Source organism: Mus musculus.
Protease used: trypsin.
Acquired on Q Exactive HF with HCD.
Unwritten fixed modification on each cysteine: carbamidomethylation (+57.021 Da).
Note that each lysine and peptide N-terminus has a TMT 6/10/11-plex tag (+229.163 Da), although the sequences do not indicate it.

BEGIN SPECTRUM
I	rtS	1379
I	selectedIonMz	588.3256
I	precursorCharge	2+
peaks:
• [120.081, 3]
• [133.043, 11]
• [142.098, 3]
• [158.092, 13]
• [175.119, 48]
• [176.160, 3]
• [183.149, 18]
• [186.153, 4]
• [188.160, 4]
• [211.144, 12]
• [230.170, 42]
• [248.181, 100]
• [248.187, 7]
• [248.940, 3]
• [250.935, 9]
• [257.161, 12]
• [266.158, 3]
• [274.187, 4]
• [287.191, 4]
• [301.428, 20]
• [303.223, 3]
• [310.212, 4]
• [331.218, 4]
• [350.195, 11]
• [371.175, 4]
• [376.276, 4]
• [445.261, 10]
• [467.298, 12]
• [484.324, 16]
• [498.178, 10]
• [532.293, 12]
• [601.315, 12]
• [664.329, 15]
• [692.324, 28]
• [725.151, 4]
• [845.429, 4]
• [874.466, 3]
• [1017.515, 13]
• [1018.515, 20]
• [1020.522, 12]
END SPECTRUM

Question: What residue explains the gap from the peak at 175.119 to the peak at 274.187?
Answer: It works out to 99.068, which fits valine (V) (residue mass 99.068).

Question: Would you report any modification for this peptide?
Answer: No modifications to list.

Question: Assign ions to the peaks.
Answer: y1 (175.119) | y2 (274.187) | y4 (484.324) | y7 (845.429) | b1 (331.218) | b2 (445.261) | b3 (532.293) | b4 (692.324) | y1-NH3 (158.092) | y2-NH3 (257.161) | y4-NH3 (467.298) | a1 (303.223) | a4 (664.329) | internal PIV (310.212) | internal CPI (371.175) | imm. C(cam) (133.043) | intact tag (230.170)

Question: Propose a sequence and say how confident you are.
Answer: TNSCPIVR, 99%

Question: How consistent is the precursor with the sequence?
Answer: That is an error of +3.0 ppm, since the calculated m/z is 588.3238.

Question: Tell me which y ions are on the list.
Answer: y1, y2, y4 and y7.

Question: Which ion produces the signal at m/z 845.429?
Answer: The annotation at m/z 845.429 is y7, which stands for the last 7 residues (NSCPIVR), charge 1+.

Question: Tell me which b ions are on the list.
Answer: b1, b2, b3 and b4.